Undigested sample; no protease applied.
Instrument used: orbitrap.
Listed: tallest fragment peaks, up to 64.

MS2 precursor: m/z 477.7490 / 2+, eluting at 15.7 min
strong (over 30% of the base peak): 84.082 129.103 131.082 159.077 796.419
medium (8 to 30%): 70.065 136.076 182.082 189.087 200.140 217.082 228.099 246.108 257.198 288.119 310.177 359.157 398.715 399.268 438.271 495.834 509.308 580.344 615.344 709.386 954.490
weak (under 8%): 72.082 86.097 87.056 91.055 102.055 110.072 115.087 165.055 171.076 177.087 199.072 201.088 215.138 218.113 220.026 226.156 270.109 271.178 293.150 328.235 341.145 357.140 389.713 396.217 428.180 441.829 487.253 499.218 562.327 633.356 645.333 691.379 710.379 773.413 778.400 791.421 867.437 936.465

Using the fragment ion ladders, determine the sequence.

The precursor, m/z 477.7490 with charge state 2+, has neutral mass 953.483 Da.

In the y series, reading runs from the C-terminus and begins at water plus a proton (19.018):
y1 182.082: +163.064 = Y
y2 310.177: +128.095 = K
y3 438.271: +128.094 = K
y4 509.308: +71.037 = A
y5 580.344: +71.036 = A
y6 709.386: +129.042 = E
y7 796.419: +87.033 = S
MH+ minus the last y ion: 158.07 = a mass that would fit A + S, or G + T

b series from the N-terminal end, starting value H+ (1.007):
b2 159.077: +158.070 = a mass that would fit A + S, or G + T
b3 246.108: +87.031 = S
b? 773.413: +527.305 = an unassigned stretch
From the last b ion up to MH+ less water: 163.07 = Y

The steps fix (158.070 Da)SEAAKKY, where a mass stands for residues that they leave open.

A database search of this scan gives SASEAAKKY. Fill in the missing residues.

SA accounts for the 158.070 gap (calc. 158.069).
The peptide's calculated mass is 953.482 Da.

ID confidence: 99%
Labelled peaks: 131.08 is a_2, 159.08 is b_2, 796.42 is y_7, 84.08 is imm K-NH3, 954.49 is precursor, 580.34 is y_5, 136.08 is imm Y, 310.18 is y_2, 398.72 is y_7^2, 217.08 is int SE, 200.14 is int AK, 182.08 is y_1, 509.31 is y_4, 288.12 is int ASE, 709.39 is y_6, 189.09 is int SE-CO, 257.20 is int KK, 359.16 is int ASEA, 246.11 is b_3, 399.27 is int AAKK, 438.27 is y_3, 228.10 is b_3-H2O, 357.14 is b_4-H2O, 271.18 is int AAK, 328.24 is int AKK, 201.09 is int EA, 199.07 is int SE-H2O, 428.18 is b_5-H2O, 102.06 is imm E, 270.11 is int ASE-H2O, 778.40 is y_7-H2O, 691.38 is y_6-H2O, 218.11 is a_3, 293.15 is y_2-NH3, 389.71 is y_7-H2O^2, 499.22 is b_6-H2O, 773.41 is b_8